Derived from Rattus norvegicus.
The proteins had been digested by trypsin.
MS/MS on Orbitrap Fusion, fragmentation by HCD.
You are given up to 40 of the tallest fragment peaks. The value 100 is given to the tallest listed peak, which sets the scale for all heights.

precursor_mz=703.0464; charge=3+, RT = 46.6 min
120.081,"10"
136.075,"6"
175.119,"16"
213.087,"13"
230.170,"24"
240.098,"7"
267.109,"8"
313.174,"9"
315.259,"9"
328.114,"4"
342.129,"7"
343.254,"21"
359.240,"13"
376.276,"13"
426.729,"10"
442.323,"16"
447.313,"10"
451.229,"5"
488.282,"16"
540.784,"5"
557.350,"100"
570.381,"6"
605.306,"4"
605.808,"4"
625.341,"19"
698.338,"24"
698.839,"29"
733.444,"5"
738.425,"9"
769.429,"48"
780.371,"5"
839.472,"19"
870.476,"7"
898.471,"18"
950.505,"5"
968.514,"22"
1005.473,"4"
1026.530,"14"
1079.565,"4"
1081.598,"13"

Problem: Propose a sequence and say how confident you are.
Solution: (+229.16)-IVDPDEQLETLHEALR, 0.99

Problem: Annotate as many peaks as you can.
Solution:
y1	175.119
internal-DP	213.087
cleaved tag	230.170
internal-HE	267.109
y5^2+	313.174
a1	315.259
internal-DPD	328.114
internal-PDE	342.129
b1	343.254
y3	359.240
b2	442.323
internal-LHEA	451.229
y4	488.282
b3	557.350
y5	625.341
y6	738.425
b5	769.429
y7	839.472
a6	870.476
b6	898.471
y8-H2O	950.505
y8	968.514
b7	1026.530
y9	1081.598

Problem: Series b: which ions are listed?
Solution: b1, b2, b3, b5, b6 and b7.